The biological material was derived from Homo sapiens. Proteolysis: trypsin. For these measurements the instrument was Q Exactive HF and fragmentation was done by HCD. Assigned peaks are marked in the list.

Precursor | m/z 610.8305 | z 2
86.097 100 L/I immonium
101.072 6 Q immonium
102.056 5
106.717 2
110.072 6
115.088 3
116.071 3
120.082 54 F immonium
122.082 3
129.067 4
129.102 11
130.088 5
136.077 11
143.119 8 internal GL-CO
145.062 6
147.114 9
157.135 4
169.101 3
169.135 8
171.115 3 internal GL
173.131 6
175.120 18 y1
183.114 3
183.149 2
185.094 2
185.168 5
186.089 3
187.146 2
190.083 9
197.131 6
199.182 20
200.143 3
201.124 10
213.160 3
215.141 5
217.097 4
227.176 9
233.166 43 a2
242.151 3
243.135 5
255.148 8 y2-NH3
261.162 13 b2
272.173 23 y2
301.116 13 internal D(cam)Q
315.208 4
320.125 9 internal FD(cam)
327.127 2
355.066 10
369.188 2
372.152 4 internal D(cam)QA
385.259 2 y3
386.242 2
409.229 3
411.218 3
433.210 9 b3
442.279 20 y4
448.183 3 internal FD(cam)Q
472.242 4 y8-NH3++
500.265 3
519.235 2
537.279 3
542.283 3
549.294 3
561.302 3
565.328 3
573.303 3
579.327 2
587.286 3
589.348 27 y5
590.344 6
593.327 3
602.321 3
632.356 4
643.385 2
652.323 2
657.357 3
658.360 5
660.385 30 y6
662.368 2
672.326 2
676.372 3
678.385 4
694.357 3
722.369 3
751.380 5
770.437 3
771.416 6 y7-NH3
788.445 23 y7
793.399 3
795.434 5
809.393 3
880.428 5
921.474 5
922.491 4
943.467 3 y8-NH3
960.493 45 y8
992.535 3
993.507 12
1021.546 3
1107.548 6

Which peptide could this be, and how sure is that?
LFD(cam)QAFGLPR
Estimated confidence: 90%

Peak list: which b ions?
b2 and b3.

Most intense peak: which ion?
For m/z 86.097, the assignment is L/I immonium: the immonium ion of leucine or isoleucine.

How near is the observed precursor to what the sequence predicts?
The error is +9.4 ppm, given a calculated m/z of 610.8248.